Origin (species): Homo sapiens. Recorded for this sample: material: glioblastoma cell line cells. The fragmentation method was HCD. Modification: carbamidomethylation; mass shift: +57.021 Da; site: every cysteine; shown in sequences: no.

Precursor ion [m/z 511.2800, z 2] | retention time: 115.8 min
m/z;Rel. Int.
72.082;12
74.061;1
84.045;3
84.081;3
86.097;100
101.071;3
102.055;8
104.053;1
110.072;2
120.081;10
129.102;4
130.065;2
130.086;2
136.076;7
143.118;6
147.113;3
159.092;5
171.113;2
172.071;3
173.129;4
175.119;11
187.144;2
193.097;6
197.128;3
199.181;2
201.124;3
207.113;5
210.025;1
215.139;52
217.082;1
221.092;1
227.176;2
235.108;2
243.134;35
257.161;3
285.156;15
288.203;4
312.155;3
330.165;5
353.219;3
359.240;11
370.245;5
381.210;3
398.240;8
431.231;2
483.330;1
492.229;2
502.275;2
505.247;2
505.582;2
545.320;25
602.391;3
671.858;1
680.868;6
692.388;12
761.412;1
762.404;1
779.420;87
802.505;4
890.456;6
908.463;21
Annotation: 175.119 -> y1; 288.203 -> y2; 359.240 -> y3; 545.320 -> y4; 692.388 -> y5; 779.420 -> y6; 908.463 -> y7; 243.134 -> b2; 330.165 -> b3; 761.412 -> y6-H2O; 381.210 -> y6-H2O^2+; 890.456 -> y7-H2O; 312.155 -> b3-H2O; 215.139 -> a2; 502.275 -> prec-H2O^2+; 207.113 -> int. SF-CO; 217.082 -> int. ES; 235.108 -> int. SF; 84.045 -> imm E-H2O; 86.097 -> imm L/I; 102.055 -> imm E; 120.081 -> imm F; 159.092 -> imm W
Leading candidate: LESFWALR, probability 99%
Chemical formula: C49H72N12O12; Mass error: +6.0 ppm; Matched intensity: 76%; Bond coverage: 7 of 7; Source protein: Serine/threonine-protein kinase 11-interacting protein (STK11IP, Q8N1F8); Residues: 1043-1050; Precursor neutral mass: 1020.545 Da; Order not shown by the fragments: none